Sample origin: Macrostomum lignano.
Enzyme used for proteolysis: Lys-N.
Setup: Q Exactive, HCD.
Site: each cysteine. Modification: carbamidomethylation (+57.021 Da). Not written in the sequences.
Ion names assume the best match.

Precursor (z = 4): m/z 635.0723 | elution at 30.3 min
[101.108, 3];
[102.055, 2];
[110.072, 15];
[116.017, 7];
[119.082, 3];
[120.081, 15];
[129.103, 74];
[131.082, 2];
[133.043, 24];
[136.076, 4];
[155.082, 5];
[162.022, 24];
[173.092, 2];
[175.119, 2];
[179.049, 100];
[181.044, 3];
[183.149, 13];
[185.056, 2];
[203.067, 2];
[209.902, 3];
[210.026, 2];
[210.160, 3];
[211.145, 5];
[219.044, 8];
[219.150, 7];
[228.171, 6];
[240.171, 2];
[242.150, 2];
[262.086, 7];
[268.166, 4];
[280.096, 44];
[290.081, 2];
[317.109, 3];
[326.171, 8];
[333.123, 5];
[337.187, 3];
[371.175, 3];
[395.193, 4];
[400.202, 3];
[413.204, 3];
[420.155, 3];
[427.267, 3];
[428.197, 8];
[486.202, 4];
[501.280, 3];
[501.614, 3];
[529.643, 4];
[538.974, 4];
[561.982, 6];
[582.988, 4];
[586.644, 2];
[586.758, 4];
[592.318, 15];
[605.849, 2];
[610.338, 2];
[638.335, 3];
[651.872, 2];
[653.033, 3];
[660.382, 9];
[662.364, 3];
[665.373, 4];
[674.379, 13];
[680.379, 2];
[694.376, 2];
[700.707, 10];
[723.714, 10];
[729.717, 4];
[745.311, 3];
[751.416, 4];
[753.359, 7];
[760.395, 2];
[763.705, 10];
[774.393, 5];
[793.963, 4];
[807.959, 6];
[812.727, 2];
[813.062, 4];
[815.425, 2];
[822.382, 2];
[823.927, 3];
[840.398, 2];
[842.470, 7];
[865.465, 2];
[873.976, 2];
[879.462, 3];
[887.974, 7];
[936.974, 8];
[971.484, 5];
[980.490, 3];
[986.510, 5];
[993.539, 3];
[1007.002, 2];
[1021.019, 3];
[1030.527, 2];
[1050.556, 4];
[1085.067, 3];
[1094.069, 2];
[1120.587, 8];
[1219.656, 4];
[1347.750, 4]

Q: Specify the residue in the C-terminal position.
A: C, cysteine.

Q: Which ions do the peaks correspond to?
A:
179.049 y1 +C
280.096 y2 +T
228.171 b2 +KV
427.267 b5 +GAA
605.849 b13^2+
1347.750 b14 +H
674.379 b14^2+
751.416 b16^2+ +PG
501.280 b16^3+
807.959 b17^2+ +I
538.974 b17^3+
887.974 b18^2+ +C
592.318 b18^3+
662.364 b20^3+ +PL
1050.556 b21^2+ +D
700.707 b21^3+
1094.069 b22^2+ +S
729.717 b22^3+
262.086 y2-H2O
333.123 y3-H2O
420.155 y4-H2O
210.160 b2-H2O
211.145 b2-NH3
268.166 b3-NH3
665.373 b14-H2O^2+
879.462 b18-NH3^2+
1085.067 b22-H2O^2+
1120.587 b23-H2O^2+
101.108 a1
155.082 internal PG
173.092 internal AT
185.056 internal DS-H2O
203.067 internal DS
326.171 internal PLD
371.175 internal ICP
413.204 internal PLDS
428.197 internal PGIC
486.202 internal CPLD
638.335 internal PGICPL
110.072 H immonium
133.043 C(cam) immonium
501.614 b16^3+ M+1

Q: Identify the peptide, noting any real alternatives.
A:
* KVGAAPARTTGLSHPGICPLDSATC	99%

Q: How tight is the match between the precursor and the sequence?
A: Expected m/z 635.0704; deviation +2.9 ppm.

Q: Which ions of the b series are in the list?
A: b2, b5, b13, b14, b16, b17, b18, b20, b21 and b22.

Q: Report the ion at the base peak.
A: m/z 179.049: y1, the last residue (C), charge 1+.

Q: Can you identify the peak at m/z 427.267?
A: m/z 427.267 corresponds to b5, i.e. the first 5 residues (KVGAA), charge 1+.